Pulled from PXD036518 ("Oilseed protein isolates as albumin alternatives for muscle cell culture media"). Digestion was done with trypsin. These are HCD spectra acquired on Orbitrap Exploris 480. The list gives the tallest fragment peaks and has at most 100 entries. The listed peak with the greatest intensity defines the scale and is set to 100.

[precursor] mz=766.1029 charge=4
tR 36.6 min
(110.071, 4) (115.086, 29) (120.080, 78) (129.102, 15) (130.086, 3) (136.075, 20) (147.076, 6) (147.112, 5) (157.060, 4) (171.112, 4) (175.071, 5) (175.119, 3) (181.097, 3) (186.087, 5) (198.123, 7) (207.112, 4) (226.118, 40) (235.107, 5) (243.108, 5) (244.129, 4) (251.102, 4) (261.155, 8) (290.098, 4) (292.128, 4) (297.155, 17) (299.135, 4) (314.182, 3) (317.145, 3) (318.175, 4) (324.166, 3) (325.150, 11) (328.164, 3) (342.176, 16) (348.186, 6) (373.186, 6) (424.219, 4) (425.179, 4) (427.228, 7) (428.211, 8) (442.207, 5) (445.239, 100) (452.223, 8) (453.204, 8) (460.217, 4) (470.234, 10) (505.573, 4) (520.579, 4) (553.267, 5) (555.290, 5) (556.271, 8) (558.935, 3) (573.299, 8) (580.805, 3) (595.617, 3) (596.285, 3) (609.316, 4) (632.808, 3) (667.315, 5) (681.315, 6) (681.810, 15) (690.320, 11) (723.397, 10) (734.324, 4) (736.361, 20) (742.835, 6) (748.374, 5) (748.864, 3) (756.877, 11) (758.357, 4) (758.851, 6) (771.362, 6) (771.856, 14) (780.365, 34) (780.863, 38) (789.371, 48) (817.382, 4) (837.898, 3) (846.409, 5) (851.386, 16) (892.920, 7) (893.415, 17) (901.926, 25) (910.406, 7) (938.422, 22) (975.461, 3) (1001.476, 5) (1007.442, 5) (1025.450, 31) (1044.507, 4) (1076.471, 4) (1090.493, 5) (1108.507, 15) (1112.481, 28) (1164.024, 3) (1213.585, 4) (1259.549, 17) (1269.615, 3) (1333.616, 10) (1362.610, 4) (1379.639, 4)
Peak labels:
y4: 445.239
immonium F: 120.080
b15^2: 789.371
internal QP: 226.118
b15-NH3^2: 780.863
b15-H2O^2: 780.365
y9: 1025.450
y10: 1112.481
b17^2: 901.926
y8: 938.422
immonium Y: 136.075
y6: 736.361
b17-NH3^2: 893.415
y11: 1259.549
y7: 851.386
b4: 342.176
y1-H2O: 129.102
b13-NH3^2: 681.810
b4-NH3: 325.150
b13^2: 690.320
b5: 470.234
y5-NH3: 556.271
y5: 573.299
y2: 261.155
y4-NH3: 428.211
b5-NH3: 453.204
b5-H2O: 452.223
internal QP-CO: 198.123
y4-H2O: 427.228
b17-H2O^2: 892.920
b13-H2O^2: 681.315
internal SS-CO: 147.076
y13^2: 742.835
y3: 348.186
internal PQF: 373.186
b2: 186.087
y1: 147.112
y5-H2O: 555.290
internal SS: 175.071
internal FS: 235.107
b3: 243.108
b10-NH3: 1001.476
y9-H2O: 1007.442
b13: 1379.639
y2-NH3: 244.129
internal SS-H2O: 157.060
b13-NH3: 1362.610
internal YQ: 292.128
y13-NH3^2: 734.324
internal SSD: 290.098
internal FS-CO: 207.112
internal PSN: 299.135
internal PTPQ: 424.219
internal PQFS: 460.217
immonium H: 110.071
a4: 314.182
b4-H2O: 324.166
b16^2: 837.898
b18^2: 975.461
y1-NH3: 130.086
b16^3: 558.935
b12^2: 632.808
Hits:
#1 QGGVQPGKEHVM[Oxidation]DPTPQFSSSDYQPSNK (secure, 99%)
Calculated monoisotopic mass: 3060.3883 Da
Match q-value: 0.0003
Measured neutral mass: 3060.382 Da
Residues the ladder does not order: Q1-G2, P6-M12, P14-T15